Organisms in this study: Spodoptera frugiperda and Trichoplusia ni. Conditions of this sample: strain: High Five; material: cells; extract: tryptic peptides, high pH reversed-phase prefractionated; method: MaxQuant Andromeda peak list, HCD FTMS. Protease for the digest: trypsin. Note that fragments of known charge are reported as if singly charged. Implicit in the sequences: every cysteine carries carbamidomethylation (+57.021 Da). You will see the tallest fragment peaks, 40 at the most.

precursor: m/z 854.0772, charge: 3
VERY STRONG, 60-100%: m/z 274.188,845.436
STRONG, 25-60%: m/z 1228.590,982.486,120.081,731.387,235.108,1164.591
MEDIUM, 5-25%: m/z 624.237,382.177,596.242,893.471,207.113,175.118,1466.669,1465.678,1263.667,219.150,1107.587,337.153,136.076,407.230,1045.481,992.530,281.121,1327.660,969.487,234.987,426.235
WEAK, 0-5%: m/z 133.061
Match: DQDGAHPALGTVTSDLHNGWVDVR
Estimated confidence: probable, 90%
Mods: none | Mass error: -0.2 ppm | Bonds covered: 7 of 23 | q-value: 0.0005 | From protein: E3 ubiquitin-protein ligase (LOC113497797, A0A7E5VYB1) | Species: Trichoplusia ni
Fragment annotation: y1 (175.118); y2 (274.188); y6 (731.387); y7 (845.436); y8 (982.486); b6 (624.237); b15 (1465.678); b11-H2O (1045.481); a6 (596.242)